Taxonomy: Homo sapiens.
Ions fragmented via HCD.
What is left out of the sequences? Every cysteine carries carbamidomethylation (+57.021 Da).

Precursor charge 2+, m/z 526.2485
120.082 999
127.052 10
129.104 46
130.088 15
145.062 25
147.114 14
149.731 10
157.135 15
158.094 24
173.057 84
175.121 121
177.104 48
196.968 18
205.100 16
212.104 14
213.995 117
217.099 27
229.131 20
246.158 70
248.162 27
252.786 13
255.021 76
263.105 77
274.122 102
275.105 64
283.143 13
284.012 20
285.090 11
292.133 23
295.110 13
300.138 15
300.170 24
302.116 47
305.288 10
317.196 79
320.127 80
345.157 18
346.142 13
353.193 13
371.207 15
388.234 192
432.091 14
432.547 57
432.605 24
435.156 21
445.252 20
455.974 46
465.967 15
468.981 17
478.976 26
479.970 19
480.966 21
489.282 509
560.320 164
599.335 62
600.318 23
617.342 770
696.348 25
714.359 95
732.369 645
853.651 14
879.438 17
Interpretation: DGFDGATAAAR
Conf.: 99%
Modified residues: none
Monoisotopic mass: 1050.4730 Da
Mass error: +8.9 ppm
Matched intensity: 81%
Source protein: Protein phosphatase 3 catalytic subunit alpha (PPP3CA, Q08209)
Organism: Homo sapiens
Measured neutral mass: 1050.482 Da
Order taken from the database: D1-G2
Fragment matches: immonium F at 120.082; y7 at 617.342; y8 at 732.369; y5 at 489.282; y4 at 388.234; y6 at 560.320; y1 at 175.121; y8-H2O at 714.359; b2 at 173.057; b3 at 320.127; y3 at 317.196; internal FD at 263.105; y2 at 246.158; y7-H2O at 599.335; internal GF-CO at 177.104; b3-H2O at 302.116; a2 at 145.062; y1-NH3 at 158.094; y3-NH3 at 300.170; y7-NH3 at 600.318; a3 at 292.133; b4 at 435.156; y2-NH3 at 229.131; y9 at 879.438; internal GF at 205.100; y4-NH3 at 371.207